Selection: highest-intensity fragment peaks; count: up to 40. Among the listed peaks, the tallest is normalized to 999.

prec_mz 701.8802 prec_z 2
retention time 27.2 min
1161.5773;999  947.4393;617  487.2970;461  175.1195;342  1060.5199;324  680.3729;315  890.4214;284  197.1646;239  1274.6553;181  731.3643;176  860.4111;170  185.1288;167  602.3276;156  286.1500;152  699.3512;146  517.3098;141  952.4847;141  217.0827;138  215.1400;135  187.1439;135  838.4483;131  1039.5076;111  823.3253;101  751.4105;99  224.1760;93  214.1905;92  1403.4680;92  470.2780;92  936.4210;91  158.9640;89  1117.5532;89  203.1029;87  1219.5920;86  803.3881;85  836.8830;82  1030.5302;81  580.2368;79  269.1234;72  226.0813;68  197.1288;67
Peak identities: [(175.1195, "y1+"), (185.1288, "int(LA)"), (187.1439, "int(IT-CO)"), (197.1288, "int(IT-H2O)"), (214.1905, "a2+"), (215.1400, "int(IT)"), (217.0827, "int(SE)"), (224.1760, "b2-H2O+"), (286.1500, "y2-NH3+"), (470.2780, "y4-NH3+"), (487.2970, "y4+"), (602.3276, "y5+"), (731.3643, "y6+"), (860.4111, "y7+"), (947.4393, "y8+"), (1060.5199, "y9+"), (1161.5773, "y10+"), (1274.6553, "y11+")]
Call: KITLSEEDLAQR, 99%
PTMs: none
Formula: C59H103N17O22
Theoretical neutral mass: 1401.7464 Da
Mass error: -0.4 ppm
Share of listed intensity explained: 62%
Cleavages seen: 9 of 11
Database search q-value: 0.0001
Protein's organism: Madurella mycetomatis
Observed mass: 1401.746 Da
Stretches of unproven order: L9-Q11

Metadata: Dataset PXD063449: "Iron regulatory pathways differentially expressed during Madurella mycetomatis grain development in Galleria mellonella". Sample source (organism): Madurella mycetomatis. Madurella mycetomatis grain formation was studied in a Galleria mellonella larval infection model by transcriptomics. Conditions of this sample: strain: MM55; material: mycelia; treatment: iron limitation; time: 7 days; medium: iron-deplete yeast nitrogen base with glucose and glutamine, pH 6.5; extract: SDS lysate, FASP tryptic digest. Cleavage enzyme: trypsin. How were the spectra acquired? On Q Exactive, using HCD.